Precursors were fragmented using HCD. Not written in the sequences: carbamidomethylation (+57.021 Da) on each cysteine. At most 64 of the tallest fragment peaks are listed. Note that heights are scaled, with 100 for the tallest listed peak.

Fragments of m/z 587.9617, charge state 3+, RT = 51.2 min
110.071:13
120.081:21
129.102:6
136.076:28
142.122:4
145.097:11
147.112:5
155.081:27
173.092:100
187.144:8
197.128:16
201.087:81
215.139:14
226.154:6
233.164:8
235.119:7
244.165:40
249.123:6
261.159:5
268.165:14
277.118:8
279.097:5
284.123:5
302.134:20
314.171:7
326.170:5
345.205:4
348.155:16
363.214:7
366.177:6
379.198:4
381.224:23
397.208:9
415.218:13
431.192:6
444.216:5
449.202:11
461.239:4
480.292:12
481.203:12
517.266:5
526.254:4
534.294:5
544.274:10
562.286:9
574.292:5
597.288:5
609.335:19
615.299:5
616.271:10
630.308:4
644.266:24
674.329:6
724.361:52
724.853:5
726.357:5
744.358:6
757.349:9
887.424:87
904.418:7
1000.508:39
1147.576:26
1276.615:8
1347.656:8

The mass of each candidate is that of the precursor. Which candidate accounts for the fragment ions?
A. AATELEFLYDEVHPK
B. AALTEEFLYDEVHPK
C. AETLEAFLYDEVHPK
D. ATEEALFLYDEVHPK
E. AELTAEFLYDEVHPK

E, AELTAEFLYDEVHPK. Matches among the b and y ions: 13 for A, 13 for B, 17 for C, 14 for D and 19 for E.

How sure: almost certain, 99%
Assignments: 110.071 = H immonium, 120.081 = F immonium, 129.102 = y1-H2O, 136.076 = Y immonium, 147.112 = y1, 173.092 = a2, 187.144 = LT-CO internal, 197.128 = LT-H2O internal, 201.087 = b2, 215.139 = LT internal, 226.154 = y2-H2O, 233.164 = FL-CO internal, 235.119 = HP internal, 244.165 = y2, 249.123 = EF-CO internal, 261.159 = FL internal, 277.118 = EF internal, 279.097 = YD internal, 284.123 = TAE-H2O internal, 302.134 = TAE internal, 314.171 = b3, 348.155 = AEF internal, 363.214 = y3-H2O, 366.177 = EVH internal, 381.224 = y3, 397.208 = b4-H2O, 415.218 = b4, 444.216 = y7²⁺, 449.202 = TAEF internal, 461.239 = AEFL internal, 480.292 = y4, 481.203 = DEVH internal, 574.292 = y9²⁺, 597.288 = b6-H2O, 609.335 = y5, 615.299 = b6, 674.329 = y11²⁺, 724.361 = y6, 724.853 = y12²⁺, 744.358 = b7-H2O, 887.424 = y7, 1000.508 = y8, 1147.576 = y9, 1276.615 = y10, 1347.656 = y11